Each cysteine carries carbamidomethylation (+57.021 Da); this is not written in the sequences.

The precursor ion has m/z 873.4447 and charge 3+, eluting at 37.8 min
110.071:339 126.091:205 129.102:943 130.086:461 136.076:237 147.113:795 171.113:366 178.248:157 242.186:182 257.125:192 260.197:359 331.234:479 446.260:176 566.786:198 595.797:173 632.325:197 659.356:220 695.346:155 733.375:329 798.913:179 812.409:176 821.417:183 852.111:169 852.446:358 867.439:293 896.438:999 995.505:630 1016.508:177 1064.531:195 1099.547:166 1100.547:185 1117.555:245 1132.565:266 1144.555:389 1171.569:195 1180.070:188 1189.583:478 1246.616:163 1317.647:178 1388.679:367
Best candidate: [+42.0106]-KLTM[+15.9949]QQVETIAQGHVYTGEDALK, probability 0.90
Modified residues: acetylation on the N-terminus and oxidation on M4
Molecular formula: C113H184N30O39S
Calculated monoisotopic mass: 2617.3058 Da
Intensity explained: 87%
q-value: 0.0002
Precursor neutral mass: 2617.312 Da
Stretches of unproven order: L2-E8, G18-E19
Peak annotations: 147.113 (y1+) | 260.197 (y2+) | 331.234 (y3+) | 446.260 (y4+) | 632.325 (y6+) | 733.375 (y7+) | 896.438 (y8+) | 995.505 (y9+) | 1132.565 (y10+) | 566.786 (y10++) | 1189.583 (y11+) | 1317.647 (y12+) | 1388.679 (y13+) | 171.113 (b1+) | 1016.508 (b8+) | 1117.555 (b9+) | 812.409 (b14++) | 1144.555 (b20++) | 1180.070 (b21++) | 129.102 (y1-H2O+) | 130.086 (y1-NH3+) | 242.186 (y2-H2O+) | 1171.569 (y11-H2O+) | 1099.547 (b9-H2O+) | 852.111 (precursor-CH4SO+++) | 867.439 (precursor-H2O+++) | 257.125 (int QQ) | 110.071 (H immonium) | 136.076 (Y immonium) | 852.446 (precursor-CH4SO+++ M+1) | 1100.547 (b9-H2O+ M+1)

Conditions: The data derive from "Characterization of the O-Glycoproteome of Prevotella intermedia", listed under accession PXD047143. Derived from Prevotella intermedia ATCC 25611 = DSM 20706. Proteins were subjected to digestion with trypsin. The mass spectrometer used for acquisition was Orbitrap Fusion Lumos.